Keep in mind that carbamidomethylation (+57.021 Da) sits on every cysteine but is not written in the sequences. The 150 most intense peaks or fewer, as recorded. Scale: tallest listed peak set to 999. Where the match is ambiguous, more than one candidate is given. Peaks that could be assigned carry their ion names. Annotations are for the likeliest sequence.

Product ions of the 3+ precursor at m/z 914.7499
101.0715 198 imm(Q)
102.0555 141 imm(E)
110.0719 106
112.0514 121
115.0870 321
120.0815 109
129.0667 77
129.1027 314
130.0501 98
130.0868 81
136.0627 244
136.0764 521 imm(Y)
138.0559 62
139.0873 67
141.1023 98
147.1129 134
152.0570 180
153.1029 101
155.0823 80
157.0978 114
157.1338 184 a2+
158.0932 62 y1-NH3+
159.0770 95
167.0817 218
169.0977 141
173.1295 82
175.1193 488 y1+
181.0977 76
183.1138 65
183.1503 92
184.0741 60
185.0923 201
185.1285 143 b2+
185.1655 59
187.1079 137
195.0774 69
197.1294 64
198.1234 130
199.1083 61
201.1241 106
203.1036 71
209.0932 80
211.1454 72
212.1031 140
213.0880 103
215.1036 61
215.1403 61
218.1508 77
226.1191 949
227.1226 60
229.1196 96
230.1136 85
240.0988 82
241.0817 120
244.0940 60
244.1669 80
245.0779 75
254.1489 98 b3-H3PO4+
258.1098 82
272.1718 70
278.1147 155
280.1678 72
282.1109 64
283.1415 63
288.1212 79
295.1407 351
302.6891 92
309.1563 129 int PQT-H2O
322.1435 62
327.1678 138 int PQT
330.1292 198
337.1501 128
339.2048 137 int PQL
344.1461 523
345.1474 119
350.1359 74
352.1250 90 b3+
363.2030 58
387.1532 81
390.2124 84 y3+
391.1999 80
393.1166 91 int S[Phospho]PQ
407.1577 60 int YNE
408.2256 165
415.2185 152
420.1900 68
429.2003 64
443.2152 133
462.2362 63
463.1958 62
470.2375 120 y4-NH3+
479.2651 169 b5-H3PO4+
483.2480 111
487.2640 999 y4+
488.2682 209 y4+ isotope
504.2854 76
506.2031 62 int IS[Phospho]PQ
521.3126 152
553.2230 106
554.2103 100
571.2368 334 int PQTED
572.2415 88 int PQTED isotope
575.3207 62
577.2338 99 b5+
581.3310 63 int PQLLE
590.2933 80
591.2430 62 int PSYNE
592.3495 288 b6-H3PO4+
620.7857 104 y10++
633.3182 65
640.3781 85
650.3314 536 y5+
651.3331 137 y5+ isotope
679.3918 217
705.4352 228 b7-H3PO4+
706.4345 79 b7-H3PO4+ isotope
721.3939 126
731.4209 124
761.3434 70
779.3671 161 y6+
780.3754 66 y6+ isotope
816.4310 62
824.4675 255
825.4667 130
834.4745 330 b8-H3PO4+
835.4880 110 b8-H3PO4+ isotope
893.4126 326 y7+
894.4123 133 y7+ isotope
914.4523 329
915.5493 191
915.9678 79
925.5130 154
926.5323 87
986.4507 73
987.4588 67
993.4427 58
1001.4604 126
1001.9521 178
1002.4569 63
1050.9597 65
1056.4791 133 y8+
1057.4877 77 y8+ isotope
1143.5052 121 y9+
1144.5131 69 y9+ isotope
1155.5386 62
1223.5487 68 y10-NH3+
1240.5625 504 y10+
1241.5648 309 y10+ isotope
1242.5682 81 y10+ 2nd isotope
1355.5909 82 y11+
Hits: {"AIS[Phospho]PQLLEPQTEDPSYNEYPSQR": "99%"}
Mods: phosphorylation on S3
Elemental formula: C116H177N30O45P
Precursor mass error: +2.1 ppm
Share of listed intensity explained: 41%
Bond coverage: 13 of 22
Neutral mass: 2741.228 Da
Order taken from the database: A1-I2, P4-Q5, L6-E12, S21-Q22

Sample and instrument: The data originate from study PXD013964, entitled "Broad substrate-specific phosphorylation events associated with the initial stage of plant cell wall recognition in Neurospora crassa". The sample was taken from Neurospora crassa. Sample details: strain: FGSC 2489; genotype: wild type; medium: Vogel's salts, pre-grown on 2% sucrose; treatment: D-xylose; dose: 2 mM; time: 2 minute; extract: IMAC phosphopeptide enrichment. The instrument was Q Exactive.